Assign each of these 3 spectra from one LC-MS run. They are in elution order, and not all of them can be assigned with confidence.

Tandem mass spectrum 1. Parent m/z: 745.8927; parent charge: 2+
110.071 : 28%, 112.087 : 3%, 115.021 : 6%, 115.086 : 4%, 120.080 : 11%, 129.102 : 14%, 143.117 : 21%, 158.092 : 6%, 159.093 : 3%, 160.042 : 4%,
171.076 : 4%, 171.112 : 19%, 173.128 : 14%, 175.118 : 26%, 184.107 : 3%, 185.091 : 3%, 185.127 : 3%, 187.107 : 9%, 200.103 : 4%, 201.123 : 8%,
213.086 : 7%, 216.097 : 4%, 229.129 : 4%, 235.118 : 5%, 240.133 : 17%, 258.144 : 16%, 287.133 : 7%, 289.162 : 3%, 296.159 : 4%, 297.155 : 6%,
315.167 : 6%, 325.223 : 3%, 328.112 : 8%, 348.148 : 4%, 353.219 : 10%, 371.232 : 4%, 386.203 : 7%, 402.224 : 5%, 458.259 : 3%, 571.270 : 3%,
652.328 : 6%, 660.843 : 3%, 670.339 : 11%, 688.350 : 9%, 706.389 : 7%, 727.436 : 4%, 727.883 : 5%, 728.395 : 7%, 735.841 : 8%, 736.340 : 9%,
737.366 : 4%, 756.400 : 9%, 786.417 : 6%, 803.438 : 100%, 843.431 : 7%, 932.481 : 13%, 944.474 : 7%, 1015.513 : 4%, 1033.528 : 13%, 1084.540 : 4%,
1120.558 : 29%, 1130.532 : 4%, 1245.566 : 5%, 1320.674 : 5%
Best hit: none found
Observed mass: 1489.771 Da

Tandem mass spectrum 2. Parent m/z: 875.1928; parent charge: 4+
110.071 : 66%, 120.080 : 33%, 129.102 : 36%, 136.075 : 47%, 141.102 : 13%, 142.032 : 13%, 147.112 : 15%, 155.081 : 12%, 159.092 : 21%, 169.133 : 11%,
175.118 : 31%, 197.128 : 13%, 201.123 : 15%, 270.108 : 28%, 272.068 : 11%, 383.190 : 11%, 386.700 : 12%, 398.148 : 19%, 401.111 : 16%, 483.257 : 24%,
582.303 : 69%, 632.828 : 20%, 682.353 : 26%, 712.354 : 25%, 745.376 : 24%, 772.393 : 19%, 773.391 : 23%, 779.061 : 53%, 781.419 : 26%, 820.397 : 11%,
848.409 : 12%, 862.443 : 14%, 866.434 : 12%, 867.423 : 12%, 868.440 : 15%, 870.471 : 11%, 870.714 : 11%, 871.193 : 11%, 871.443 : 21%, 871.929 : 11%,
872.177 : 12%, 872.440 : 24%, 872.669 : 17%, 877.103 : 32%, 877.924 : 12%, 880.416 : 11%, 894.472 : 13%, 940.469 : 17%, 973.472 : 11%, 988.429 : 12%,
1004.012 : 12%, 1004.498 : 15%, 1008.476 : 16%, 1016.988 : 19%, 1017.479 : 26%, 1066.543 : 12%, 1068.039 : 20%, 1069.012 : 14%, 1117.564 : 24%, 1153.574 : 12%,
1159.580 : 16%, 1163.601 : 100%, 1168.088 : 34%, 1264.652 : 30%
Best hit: EMHLAEQVTNNLK(cam)ELAQQVTPGDIVSTYGVR 0.20; alternatively EMHLAE(cam)QVTNNLKELAQQVTPGDIVSTYGVR 0.05; alternatively EMHLAEQVTNNLKE(cam)LAQQVTPGDIVSTYGVR 0.05
The site of the modification is ambiguous.
Observed mass: 3496.742 Da
Peak annotations (first sequence):
- immonium H, 110.07
- immonium Y, 136.08
- int. PG, 155.08
- y1, 175.12
- int. VT, 201.12
- int. PGD, 270.11
- int. PGDI, 383.19
- b3, 398.15
- y11²⁺, 582.30
- y12²⁺, 632.83
- y6, 682.35
- b18³⁺, 712.35
- b19³⁺, 745.38
- b20³⁺, 779.06
- y7, 781.42
- y10, 1066.54
- b18²⁺, 1068.04
- b19²⁺, 1117.56
- b20-NH3²⁺, 1159.58
- y11, 1163.60
- b20²⁺, 1168.09
- y12, 1264.65

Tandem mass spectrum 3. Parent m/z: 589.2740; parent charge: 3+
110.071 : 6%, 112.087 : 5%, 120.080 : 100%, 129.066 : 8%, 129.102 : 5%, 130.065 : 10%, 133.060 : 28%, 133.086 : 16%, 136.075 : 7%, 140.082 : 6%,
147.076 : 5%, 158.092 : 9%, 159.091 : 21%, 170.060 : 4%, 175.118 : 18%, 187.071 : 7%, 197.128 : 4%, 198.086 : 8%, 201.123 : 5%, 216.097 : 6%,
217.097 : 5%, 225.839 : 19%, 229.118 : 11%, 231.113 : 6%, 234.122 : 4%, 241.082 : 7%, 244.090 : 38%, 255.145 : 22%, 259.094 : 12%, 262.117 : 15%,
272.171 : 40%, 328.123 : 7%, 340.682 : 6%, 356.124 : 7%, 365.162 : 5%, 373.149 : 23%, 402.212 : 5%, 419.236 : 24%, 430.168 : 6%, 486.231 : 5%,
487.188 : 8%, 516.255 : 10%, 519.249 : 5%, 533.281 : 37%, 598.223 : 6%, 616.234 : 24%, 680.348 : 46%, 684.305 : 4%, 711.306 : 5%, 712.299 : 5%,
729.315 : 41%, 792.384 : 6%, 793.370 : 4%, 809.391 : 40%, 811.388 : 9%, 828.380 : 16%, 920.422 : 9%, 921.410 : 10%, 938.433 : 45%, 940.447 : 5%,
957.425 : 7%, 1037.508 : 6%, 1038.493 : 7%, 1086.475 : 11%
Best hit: N(deam)QWGEIVEEFNFPR 0.95; alternatively NQ(deam)WGEIVEEFNFPR 0.05
The site of the modification is ambiguous.
Modified residues: deamidation on N1
From protein: AT-rich interactive domain-containing protein 2 (ARID2, Q68CP9)
Taxon: Homo sapiens
Observed mass: 1764.800 Da
Peak annotations (first sequence):
- immonium R-NH3, 112.09
- immonium F, 120.08
- y1-NH3, 158.09
- immonium W, 159.09
- y1, 175.12
- int. GE, 187.07
- int. VE-CO, 201.12
- a2, 216.10
- int. VE, 229.12
- int. FN-CO, 234.12
- b2, 244.09
- y2-NH3, 255.15
- int. FN, 262.12
- y2, 272.17
- y5²⁺, 340.68
- int. WGE, 373.15
- y3-NH3, 402.21
- y3, 419.24
- b3, 430.17
- int. WGEI, 486.23
- b4, 487.19
- y4-NH3, 516.26
- y8²⁺, 519.25
- y4, 533.28
- b5-H2O, 598.22
- b5, 616.23
- y5, 680.35
- b6-H2O, 711.31
- b6-NH3, 712.30
- b6, 729.32
- y6, 809.39
- b7, 828.38
- y7-H2O, 920.42
- y7-NH3, 921.41
- y7, 938.43
- b8, 957.43
- y8, 1037.51
- b9, 1086.48

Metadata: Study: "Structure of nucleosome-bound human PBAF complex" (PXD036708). Source species: Homo sapiens. Recorded for this sample: strain: Expi293F; material: purified recombinant PBAF complex bound to acetylated nucleosome; treatment: DSS cross-linking with ADP-BeF3. Proteolysis was carried out with trypsin. Spectra were acquired by HCD fragmentation; the instrument was Q Exactive.